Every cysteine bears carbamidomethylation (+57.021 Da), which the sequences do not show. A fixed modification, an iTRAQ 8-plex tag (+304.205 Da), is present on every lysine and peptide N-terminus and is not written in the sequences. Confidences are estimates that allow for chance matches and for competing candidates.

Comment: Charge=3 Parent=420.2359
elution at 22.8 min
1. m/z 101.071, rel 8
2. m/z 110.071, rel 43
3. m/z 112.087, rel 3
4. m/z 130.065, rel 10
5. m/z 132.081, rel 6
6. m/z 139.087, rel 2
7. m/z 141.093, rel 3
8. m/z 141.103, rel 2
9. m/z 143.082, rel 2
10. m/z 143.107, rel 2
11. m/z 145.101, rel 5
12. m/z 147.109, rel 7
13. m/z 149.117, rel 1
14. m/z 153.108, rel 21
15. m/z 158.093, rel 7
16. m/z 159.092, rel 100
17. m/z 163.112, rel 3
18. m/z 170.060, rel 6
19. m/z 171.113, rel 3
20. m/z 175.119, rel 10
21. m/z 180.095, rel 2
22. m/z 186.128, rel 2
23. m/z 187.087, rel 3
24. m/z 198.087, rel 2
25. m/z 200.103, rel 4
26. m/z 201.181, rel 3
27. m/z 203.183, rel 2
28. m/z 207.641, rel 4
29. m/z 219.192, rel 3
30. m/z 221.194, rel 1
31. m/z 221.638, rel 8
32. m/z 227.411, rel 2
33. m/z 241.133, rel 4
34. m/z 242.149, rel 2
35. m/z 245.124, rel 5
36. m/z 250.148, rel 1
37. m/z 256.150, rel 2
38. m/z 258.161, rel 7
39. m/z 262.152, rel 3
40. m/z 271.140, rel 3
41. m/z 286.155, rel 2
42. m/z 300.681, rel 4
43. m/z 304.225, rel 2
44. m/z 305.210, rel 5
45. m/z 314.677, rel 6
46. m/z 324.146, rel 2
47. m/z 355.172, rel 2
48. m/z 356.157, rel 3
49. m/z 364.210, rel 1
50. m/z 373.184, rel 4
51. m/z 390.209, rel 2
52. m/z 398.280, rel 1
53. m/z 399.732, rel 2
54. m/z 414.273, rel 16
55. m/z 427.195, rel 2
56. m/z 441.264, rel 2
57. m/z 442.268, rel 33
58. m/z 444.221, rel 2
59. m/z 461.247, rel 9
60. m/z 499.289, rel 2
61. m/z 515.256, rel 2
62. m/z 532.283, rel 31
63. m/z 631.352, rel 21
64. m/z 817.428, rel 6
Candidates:
1) HWVAAQSR | 99%
Elemental formula: C49[13C]7H87N18[15N]O14
Bond coverage: 7 of 7
Labelled peaks:
1. m/z 101.071, rel 8, ann Imm-Q
2. m/z 110.071, rel 43, ann Imm-H
3. m/z 112.087, rel 3, ann Imm-R-NH3
4. m/z 130.065, rel 10, ann ?
5. m/z 132.081, rel 6, ann ?
6. m/z 139.087, rel 2, ann ?
7. m/z 141.093, rel 3, ann ?
8. m/z 141.103, rel 2, ann ?
9. m/z 143.082, rel 2, ann internal AA
10. m/z 143.107, rel 2, ann ?
11. m/z 145.101, rel 5, ann ?
12. m/z 147.109, rel 7, ann ?
13. m/z 149.117, rel 1, ann ?
14. m/z 153.108, rel 21, ann ?
15. m/z 158.093, rel 7, ann y1-NH3
16. m/z 159.092, rel 100, ann Imm-W
17. m/z 163.112, rel 3, ann ?
18. m/z 170.060, rel 6, ann ?
19. m/z 171.113, rel 3, ann internal VA
20. m/z 175.119, rel 10, ann y1
21. m/z 180.095, rel 2, ann ?
22. m/z 186.128, rel 2, ann ?
23. m/z 187.087, rel 3, ann ?
24. m/z 198.087, rel 2, ann ?
25. m/z 200.103, rel 4, ann internal AQ
26. m/z 201.181, rel 3, ann ?
27. m/z 203.183, rel 2, ann ?
28. m/z 207.641, rel 4, ann ?
29. m/z 219.192, rel 3, ann ?
30. m/z 221.194, rel 1, ann ?
31. m/z 221.638, rel 8, ann b1++
32. m/z 227.411, rel 2, ann ?
33. m/z 241.133, rel 4, ann ?
34. m/z 242.149, rel 2, ann internal VAA
35. m/z 245.124, rel 5, ann y2-NH3
36. m/z 250.148, rel 1, ann ?
37. m/z 256.150, rel 2, ann ?
38. m/z 258.161, rel 7, ann internal WV-CO
39. m/z 262.152, rel 3, ann y2
40. m/z 271.140, rel 3, ann internal AAQ
41. m/z 286.155, rel 2, ann internal WV
42. m/z 300.681, rel 4, ann ?
43. m/z 304.225, rel 2, ann ?
44. m/z 305.210, rel 5, ann cleaved tag
45. m/z 314.677, rel 6, ann b2++
46. m/z 324.146, rel 2, ann ?
47. m/z 355.172, rel 2, ann ?
48. m/z 356.157, rel 3, ann ?
49. m/z 364.210, rel 1, ann b3++
50. m/z 373.184, rel 4, ann y3-NH3
51. m/z 390.209, rel 2, ann y3
52. m/z 398.280, rel 1, ann ?
53. m/z 399.732, rel 2, ann b4++
54. m/z 414.273, rel 16, ann a1
55. m/z 427.195, rel 2, ann ?
56. m/z 441.264, rel 2, ann ?
57. m/z 442.268, rel 33, ann b1
58. m/z 444.221, rel 2, ann y4-NH3
59. m/z 461.247, rel 9, ann y4
60. m/z 499.289, rel 2, ann b6++
61. m/z 515.256, rel 2, ann y5-NH3
62. m/z 532.283, rel 31, ann y5
63. m/z 631.352, rel 21, ann y6
64. m/z 817.428, rel 6, ann y7

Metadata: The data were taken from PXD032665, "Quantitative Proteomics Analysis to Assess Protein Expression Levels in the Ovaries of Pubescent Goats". The origin of the sample is Capra hircus. The sample: strain: Anhui white goat; material: ovary; itraq mix: prepubertal and pubertal ovaries. Enzymatic digestion was performed using trypsin. Acquisition instrument: Q Exactive HF.